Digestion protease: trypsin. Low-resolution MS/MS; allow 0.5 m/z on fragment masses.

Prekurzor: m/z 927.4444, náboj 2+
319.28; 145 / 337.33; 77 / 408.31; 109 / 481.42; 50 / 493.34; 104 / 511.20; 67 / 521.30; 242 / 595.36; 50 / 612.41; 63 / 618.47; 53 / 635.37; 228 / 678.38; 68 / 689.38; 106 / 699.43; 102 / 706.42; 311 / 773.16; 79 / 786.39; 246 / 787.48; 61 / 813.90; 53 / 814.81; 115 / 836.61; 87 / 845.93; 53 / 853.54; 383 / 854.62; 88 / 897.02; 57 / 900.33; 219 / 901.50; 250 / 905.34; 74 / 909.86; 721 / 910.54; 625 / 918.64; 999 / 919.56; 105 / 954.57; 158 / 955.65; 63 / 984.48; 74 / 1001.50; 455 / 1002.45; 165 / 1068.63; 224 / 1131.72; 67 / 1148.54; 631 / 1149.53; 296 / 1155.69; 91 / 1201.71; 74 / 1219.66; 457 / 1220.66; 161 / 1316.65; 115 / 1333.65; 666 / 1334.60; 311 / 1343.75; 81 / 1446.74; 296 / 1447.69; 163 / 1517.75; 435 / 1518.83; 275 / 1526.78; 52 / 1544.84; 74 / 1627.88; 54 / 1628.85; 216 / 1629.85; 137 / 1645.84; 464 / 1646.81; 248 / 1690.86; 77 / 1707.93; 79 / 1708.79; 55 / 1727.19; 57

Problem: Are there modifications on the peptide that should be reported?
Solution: None.

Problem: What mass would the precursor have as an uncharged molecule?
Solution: 1852.874 Da, from (m/z − 1.00728) × 2.

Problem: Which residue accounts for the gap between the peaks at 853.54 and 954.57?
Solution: Gap 101.03: threonine (T), residue mass 101.05.

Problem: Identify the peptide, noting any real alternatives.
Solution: {"HAQALNAFTNSSTNSYK": "99%"}

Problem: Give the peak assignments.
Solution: precursor-H2O 2+ (918.64); y12 (1333.65); y10 (1148.54); y15 (1645.84); y11 (1219.66); y9 (1001.50); y14 (1517.75); b8 (853.54); b7 (706.42); y12 M+1 (1334.60); y10 M+1 (1149.53); y13 (1446.74); y14 M+1 (1518.83); y15 M+1 (1646.81); y7 (786.39); b5 (521.30); b6 (635.37); b10 (1068.63); y8 (900.33); y15-NH3 (1628.85); y9 M+1 (1002.45); y13 M+1 (1447.69); y11 M+1 (1220.66); b9 (954.57); b3-H2O (319.28); y15-NH3 M+1 (1629.85); y12-NH3 (1316.65); b4 (408.31); b7-NH3 (689.38); a5 (493.34); y6 (699.43); b11 (1155.69); b8 M+1 (854.62); b13 (1343.75); b16 (1707.93); b3 (337.33); b16-NH3 (1690.86); b15 (1544.84); y9-NH3 (984.48); y11-H2O (1201.71); a7 (678.38); y4 (511.20); y5 (612.41); b9 M+1 (955.65); y7 M+1 (787.48); b16 M+1 (1708.79); y15-H2O (1627.88); b6-NH3 (618.47); b15-H2O (1526.78); y5-NH3 (595.36)